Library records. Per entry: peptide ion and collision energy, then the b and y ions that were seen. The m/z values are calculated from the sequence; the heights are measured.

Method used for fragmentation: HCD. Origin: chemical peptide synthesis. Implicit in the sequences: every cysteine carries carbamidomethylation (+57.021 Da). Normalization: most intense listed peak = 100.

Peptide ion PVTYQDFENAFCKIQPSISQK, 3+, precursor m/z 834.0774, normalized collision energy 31
```
147.11  12 [y1+]
197.13  59 [b2+]
275.17  8 [y2+]
281.66  1 [y5++]
298.18  42 [b3+]
362.20  45 [y3+]
461.24  5 [b4+]
475.29  7 [y4+]
514.81  1 [y9++]
562.32  8 [y5+]
589.30  8 [b5+]
594.82  3 [y10++]
659.37  100 [y6+]
668.36  3 [y11++]
703.88  3 [y12++]
704.33  11 [b6+]
760.90  6 [y13++]
787.43  14 [y7+]
825.42  6 [y14++]
851.39  4 [b7+]
857.40  3 [b14++]
898.95  12 [y15++]
900.51  19 [y8+]
921.43  1 [b15++]
956.47  14 [y16++]
980.44  6 [b8+]
1020.50  10 [y17++]
1028.61  11 [y9+]
1094.48  3 [b9+]
1102.03  10 [y18++]
1152.55  17 [y19++]
1165.52  6 [b10+]
1188.64  15 [y10+]
1202.09  3 [y20++]
1312.58  1 [b11+]
1335.71  12 [y11+]
1406.75  4 [y12+]
1472.62  2 [b12+]
1520.79  6 [y13+]
1649.83  2 [y14+]
1911.93  2 [y16+]
```

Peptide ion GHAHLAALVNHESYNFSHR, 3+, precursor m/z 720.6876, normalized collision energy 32
```
175.12  31 [y1+]
195.09  100 [b2+]
258.64  1 [b5++]
266.12  58 [b3+]
294.16  3 [b6++]
312.18  7 [y2+]
329.67  10 [b7++]
386.22  8 [b8++]
399.21  11 [y3+]
403.18  21 [b4+]
435.75  4 [b9++]
492.77  2 [b10++]
516.27  22 [b5+]
520.23  1 [y8++]
546.28  9 [y4+]
561.30  10 [b11++]
587.30  12 [b6+]
588.76  22 [y9++]
625.82  11 [b12++]
645.78  14 [y10++]
658.34  24 [b7+]
660.32  18 [y5+]
669.34  3 [b13++]
695.32  7 [y11++]
751.86  5 [y12++]
771.43  23 [b8+]
787.38  7 [y13++]
807.89  2 [b15++]
822.90  21 [y14++]
823.38  37 [y6+]
870.49  13 [b9+]
879.44  17 [y15++]
881.43  1 [b16++]
910.42  73 [y7+]
947.97  18 [y16++]
983.49  15 [y17++]
984.54  26 [b10+]
1039.46  50 [y8+]
1176.52  18 [y9+]
1290.56  22 [y10+]
1389.63  8 [y11+]
1502.71  4 [y12+]
1573.75  3 [y13+]
1644.79  4 [y14+]
1757.87  1 [y15+]
```

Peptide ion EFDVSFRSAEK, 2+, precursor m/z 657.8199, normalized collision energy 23
```
147.11  43 [y1+]
276.16  20 [y2+]
277.12  23 [b2+]
347.19  3 [y3+]
392.15  48 [b3+]
434.22  6 [y4+]
462.25  75 [y8++]
491.21  15 [b4+]
519.76  51 [y9++]
578.25  4 [b5+]
584.77  4 [b10++]
590.33  5 [y5+]
593.30  71 [y10++]
737.39  32 [y6+]
824.43  100 [y7+]
881.42  9 [b7+]
923.49  42 [y8+]
1038.52  74 [y9+]
1039.48  41 [b9+]
1168.53  54 [b10+]
```

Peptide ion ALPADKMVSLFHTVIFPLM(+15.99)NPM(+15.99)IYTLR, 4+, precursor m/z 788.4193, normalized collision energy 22
```
175.12  4 [y1+]
185.13  3 [b2+]
288.20  3 [y2+]
389.25  7 [y3+]
406.72  1 [y6++]
455.25  100 [y7++]
457.24  1 [b9++]
468.25  1 [b5+]
512.27  26 [y8++]
541.97  1 [b15+++]
552.31  14 [y4+]
585.79  16 [y9++]
590.99  4 [b16+++]
623.34  12 [b17+++]
642.33  1 [y10++]
655.85  2 [b12++]
661.04  5 [b18+++]
665.40  7 [y5+]
690.85  9 [y11++]
706.37  3 [b13++]
710.05  20 [b19+++]
727.38  3 [b7+]
748.06  6 [b20+++]
755.91  7 [b14++]
764.39  2 [y12++]
780.41  5 [b21+++]
812.43  24 [y6+]
812.45  24 [b15++]
826.45  1 [b8+]
829.43  4 [b22+++]
852.45  1 [y21+++]
867.12  1 [b23+++]
870.46  1 [y14++]
885.98  56 [b16++]
909.49  38 [y7+]
934.51  2 [b17++]
989.52  2 [y25+++]
989.52  2 [y16++]
991.05  24 [b18++]
1023.53  24 [y8+]
1064.57  10 [b19++]
1121.59  19 [b20++]
1170.56  5 [y9+]
```

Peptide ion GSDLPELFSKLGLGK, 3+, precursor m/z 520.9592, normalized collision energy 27
```
145.06  6 [b2+]
147.11  1 [y1+]
204.13  2 [y2+]
260.09  13 [b3+]
351.73  1 [y7++]
373.17  4 [b4+]
374.24  2 [y4+]
425.26  1 [y8++]
481.81  3 [y9++]
487.32  1 [y5+]
546.33  3 [y10++]
594.85  100 [y11++]
615.42  1 [y6+]
651.40  14 [y12++]
702.45  4 [y7+]
708.91  24 [y13++]
752.42  1 [y14++]
849.52  5 [y8+]
962.60  5 [y9+]
1091.65  1 [y10+]
1188.70  1 [y11+]
```

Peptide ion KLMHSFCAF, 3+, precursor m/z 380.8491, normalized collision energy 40
```
166.09  100 [y1+]
237.12  2 [y2+]
242.19  4 [b2+]
255.65  15 [b4++]
299.16  12 [b5++]
372.70  9 [b6++]
373.23  4 [b3+]
510.29  22 [b4+]
597.32  13 [b5+]
744.39  4 [b6+]
```

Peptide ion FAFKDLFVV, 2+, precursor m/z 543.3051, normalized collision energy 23
```
118.09  25 [y1+]
217.15  22 [y2+]
219.11  11 [b2+]
435.23  12 [b7++]
484.77  12 [b8++]
720.43  4 [y6+]
722.39  9 [b6+]
867.50  16 [y7+]
869.46  100 [b7+]
938.53  3 [y8+]
968.52  45 [b8+]
```

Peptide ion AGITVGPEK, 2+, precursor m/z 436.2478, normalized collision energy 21
```
129.07  6 [b2+]
147.11  4 [y1+]
242.15  17 [b3+]
265.15  1 [y5++]
276.16  1 [y2+]
315.68  3 [y6++]
343.20  15 [b4+]
372.22  30 [y7++]
373.21  7 [y3+]
400.73  4 [y8++]
430.23  53 [y4+]
442.27  5 [b5+]
499.29  1 [b6+]
529.30  36 [y5+]
630.35  100 [y6+]
725.38  1 [b8+]
743.43  10 [y7+]
800.45  14 [y8+]
```

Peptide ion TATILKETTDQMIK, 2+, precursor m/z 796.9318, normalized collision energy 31
```
147.11  91 [y1+]
173.09  23 [b2+]
260.20  33 [y2+]
274.14  59 [b3+]
387.22  37 [b4+]
391.24  12 [y3+]
500.31  16 [b5+]
519.30  41 [y4+]
547.28  9 [y9++]
601.82  11 [b11++]
603.82  22 [y10++]
634.32  16 [y5+]
660.37  11 [y11++]
710.89  32 [y12++]
723.88  10 [b13++]
735.37  13 [y6+]
836.42  27 [y7+]
858.49  9 [b8+]
965.46  78 [y8+]
1074.57  26 [b10+]
1093.56  100 [y9+]
1206.64  66 [y10+]
1319.72  11 [y11+]
```

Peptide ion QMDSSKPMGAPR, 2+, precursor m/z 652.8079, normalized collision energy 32
```
175.12  4 [y1+]
260.11  6 [b2+]
272.17  8 [y2+]
314.67  1 [y6++]
343.21  2 [y3+]
375.13  4 [b3+]
378.71  4 [y7++]
400.23  7 [y4+]
422.23  1 [y8++]
462.17  2 [b4+]
465.74  5 [y9++]
523.26  7 [y10++]
531.27  4 [y5+]
549.20  1 [b5+]
588.78  7 [y11++]
628.32  100 [y6+]
677.29  1 [b6+]
756.42  11 [y7+]
774.35  1 [b7+]
843.45  8 [y8+]
930.48  13 [y9+]
1033.44  1 [b10+]
1045.51  23 [y10+]
1176.55  3 [y11+]
```

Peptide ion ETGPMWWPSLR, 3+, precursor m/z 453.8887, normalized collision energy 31
```
175.12  13 [y1+]
231.10  1 [b2+]
236.65  2 [y4++]
288.20  1 [y2+]
329.69  1 [y5++]
375.24  6 [y3+]
385.17  1 [b4+]
472.29  100 [y4+]
516.21  3 [b5+]
658.37  10 [y5+]
702.29  7 [b6+]
844.45  4 [y6+]
```

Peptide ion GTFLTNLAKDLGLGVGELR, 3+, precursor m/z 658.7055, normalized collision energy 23
```
175.12  5 [y1+]
372.22  11 [y7++]
417.25  5 [y3+]
474.27  45 [y4+]
531.28  11 [b10++]
573.34  24 [y5+]
578.84  7 [y11++]
614.36  7 [y12++]
616.34  29 [b12++]
630.36  100 [y6+]
670.90  6 [y13++]
672.88  14 [b13++]
701.39  17 [b14++]
727.92  14 [y14++]
743.44  13 [y7+]
750.92  7 [b15++]
778.44  36 [y15++]
800.46  34 [y8+]
834.99  17 [y16++]
843.96  4 [b17++]
908.52  10 [y17++]
1061.56  11 [b10+]
1174.65  5 [b11+]
1231.67  26 [b12+]
```

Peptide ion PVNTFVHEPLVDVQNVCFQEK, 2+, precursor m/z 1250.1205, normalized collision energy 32
```
197.13  10 [b2+]
276.16  6 [y2+]
311.17  30 [b3+]
404.21  11 [y3+]
412.22  27 [b4+]
551.28  22 [y4+]
559.29  34 [b5+]
617.33  6 [b11++]
658.36  22 [b6+]
674.85  8 [b12++]
711.31  50 [y5+]
724.38  6 [b13++]
788.40  8 [y13++]
788.41  8 [b14++]
795.41  49 [b7+]
810.38  14 [y6+]
845.43  12 [b15++]
894.97  8 [b16++]
921.45  8 [y15++]
924.46  100 [b8+]
1052.48  19 [y8+]
1151.55  22 [y9+]
1152.06  7 [y19++]
1233.66  12 [b11+]
1266.58  20 [y10+]
1348.69  19 [b12+]
1447.76  12 [b13+]
1575.78  81 [y13+]
1689.86  7 [b15+]
1704.83  15 [y14+]
1841.89  20 [y15+]
```

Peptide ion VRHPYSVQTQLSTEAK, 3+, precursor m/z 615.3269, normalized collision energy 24
```
147.11  23 [y1+]
218.15  13 [y2+]
327.18  20 [b5++]
370.70  29 [b6++]
393.24  24 [b3+]
420.23  35 [b7++]
439.23  12 [y8++]
448.24  8 [y4+]
484.26  100 [b8++]
503.26  12 [y9++]
534.78  21 [b9++]
535.27  59 [y5+]
552.80  7 [y10++]
598.81  44 [b10++]
648.36  50 [y6+]
653.35  14 [b5+]
655.35  25 [b11++]
698.87  16 [b12++]
726.37  32 [y13++]
740.38  18 [b6+]
776.41  32 [y7+]
813.92  24 [b14++]
839.45  35 [b7+]
877.46  66 [y8+]
967.51  20 [b8+]
1005.52  35 [y9+]
1191.62  9 [y11+]
```